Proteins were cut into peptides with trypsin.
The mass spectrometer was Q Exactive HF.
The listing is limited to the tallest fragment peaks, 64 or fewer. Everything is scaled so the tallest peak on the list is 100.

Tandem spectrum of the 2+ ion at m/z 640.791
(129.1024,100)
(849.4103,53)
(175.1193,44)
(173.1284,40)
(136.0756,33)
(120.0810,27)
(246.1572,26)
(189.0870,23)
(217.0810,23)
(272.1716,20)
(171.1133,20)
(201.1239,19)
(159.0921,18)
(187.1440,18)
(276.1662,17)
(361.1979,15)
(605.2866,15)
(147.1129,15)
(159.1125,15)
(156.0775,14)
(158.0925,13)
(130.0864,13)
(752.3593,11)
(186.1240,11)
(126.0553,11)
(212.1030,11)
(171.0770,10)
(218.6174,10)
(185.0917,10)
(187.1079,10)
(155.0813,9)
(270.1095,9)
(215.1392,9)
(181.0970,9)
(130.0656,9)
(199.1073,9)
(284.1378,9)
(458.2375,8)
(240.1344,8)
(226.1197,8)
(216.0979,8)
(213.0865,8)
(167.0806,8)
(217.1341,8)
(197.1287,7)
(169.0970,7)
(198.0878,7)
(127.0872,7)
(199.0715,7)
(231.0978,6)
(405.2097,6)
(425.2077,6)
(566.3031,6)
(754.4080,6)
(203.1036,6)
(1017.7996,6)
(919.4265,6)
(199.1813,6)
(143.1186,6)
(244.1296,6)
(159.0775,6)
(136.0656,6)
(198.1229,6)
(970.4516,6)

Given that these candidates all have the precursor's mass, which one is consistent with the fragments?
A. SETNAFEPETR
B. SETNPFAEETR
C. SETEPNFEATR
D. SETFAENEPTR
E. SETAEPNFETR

B.

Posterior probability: 99%
Marked peaks: F immonium 120.08 | y1-NH3 158.09 | y1 175.12 | a2 189.09 | b2-H2O 199.07 | b2 217.08 | y2 276.17 | y3 405.21 | y7++ 425.21 | y5 605.29 | y6 752.36 | y7 849.41